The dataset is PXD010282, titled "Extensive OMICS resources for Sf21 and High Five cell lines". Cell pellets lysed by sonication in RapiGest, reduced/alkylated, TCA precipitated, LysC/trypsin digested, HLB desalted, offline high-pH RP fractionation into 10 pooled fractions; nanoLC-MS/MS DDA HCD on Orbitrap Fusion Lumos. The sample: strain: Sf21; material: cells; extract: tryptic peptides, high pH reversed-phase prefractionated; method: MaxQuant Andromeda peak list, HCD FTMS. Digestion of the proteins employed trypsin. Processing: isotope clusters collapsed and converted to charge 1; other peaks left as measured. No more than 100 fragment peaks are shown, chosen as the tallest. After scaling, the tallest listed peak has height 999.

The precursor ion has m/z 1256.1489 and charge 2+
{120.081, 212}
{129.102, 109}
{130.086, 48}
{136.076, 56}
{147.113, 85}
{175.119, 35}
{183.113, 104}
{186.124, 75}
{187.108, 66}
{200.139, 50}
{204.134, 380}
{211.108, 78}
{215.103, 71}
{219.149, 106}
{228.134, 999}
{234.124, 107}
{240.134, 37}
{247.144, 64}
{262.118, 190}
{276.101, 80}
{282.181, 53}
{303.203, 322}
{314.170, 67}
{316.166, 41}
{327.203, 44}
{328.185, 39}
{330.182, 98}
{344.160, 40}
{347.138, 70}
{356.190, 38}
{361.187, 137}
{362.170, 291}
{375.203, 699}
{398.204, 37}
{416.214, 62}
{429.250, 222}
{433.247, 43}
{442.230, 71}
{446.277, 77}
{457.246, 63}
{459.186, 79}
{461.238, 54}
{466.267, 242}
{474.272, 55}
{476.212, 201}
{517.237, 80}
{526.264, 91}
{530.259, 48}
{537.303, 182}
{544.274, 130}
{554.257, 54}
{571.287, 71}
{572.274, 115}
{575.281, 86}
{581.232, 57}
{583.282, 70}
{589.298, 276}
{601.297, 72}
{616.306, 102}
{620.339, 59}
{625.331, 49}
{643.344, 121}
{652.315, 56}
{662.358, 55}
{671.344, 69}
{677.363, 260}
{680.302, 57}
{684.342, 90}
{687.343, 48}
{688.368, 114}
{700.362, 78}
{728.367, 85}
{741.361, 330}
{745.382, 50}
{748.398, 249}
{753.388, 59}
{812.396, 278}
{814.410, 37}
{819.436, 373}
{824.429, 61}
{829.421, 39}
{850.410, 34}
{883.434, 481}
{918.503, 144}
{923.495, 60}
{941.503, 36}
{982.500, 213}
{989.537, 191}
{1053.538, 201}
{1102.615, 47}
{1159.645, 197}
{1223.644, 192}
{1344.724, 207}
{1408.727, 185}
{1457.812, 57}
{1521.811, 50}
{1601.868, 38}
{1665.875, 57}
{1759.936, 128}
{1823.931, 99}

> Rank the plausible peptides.
LNFVDVGTGSLGQGLAVAAGM[+15.9949]AYVGK (0.98)

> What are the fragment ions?
immonium F 120.08 | y1-H2O 129.10 | y1-NH3 130.09 | immonium Y 136.08 | y1 147.11 | y2-H2O 186.12 | y2-NH3 187.11 | a2 200.14 | y2 204.13 | b2-NH3 211.11 | int VD 215.10 | int FV-CO 219.15 | b2 228.13 | int NF-CO 234.12 | int FV 247.14 | int NF 262.12 | int AGM[+15.9949] 276.10 | y3 303.20 | int VDV 314.17 | int AAGM[+15.9949] 347.14 | int NFV 361.19 | int FVD 362.17 | b3 375.20 | a4 446.28 | b4-NH3 457.25 | int FVDV 461.24 | y4 466.27 | b4 474.27 | int NFVD 476.21 | y5 537.30 | b5-H2O 571.29 | b5-NH3 572.27 | b5 589.30 | y6-CH4SO 620.34 | b6-NH3 671.34 | y7-CH4SO 677.36 | y6 684.34 | b6 688.37 | b7-NH3 728.37 | y7 741.36 | b7 745.38 | y8-CH4SO 748.40 | y8 812.40 | y9-CH4SO 819.44 | y18-H2O++ 824.43 | y9 883.43 | y10-CH4SO 918.50 | y10 982.50 | y11-CH4SO 989.54 | y11 1053.54 | y13-CH4SO 1159.65 | y13 1223.64 | y15-CH4SO 1344.72 | y15 1408.73 | y16-CH4SO 1457.81 | y16 1521.81 | y18-CH4SO 1601.87 | y18 1665.88 | y20-CH4SO 1759.94 | y20 1823.93

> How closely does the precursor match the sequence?
The calculated m/z equals 1256.1492; accordingly, the error equals -0.3 ppm.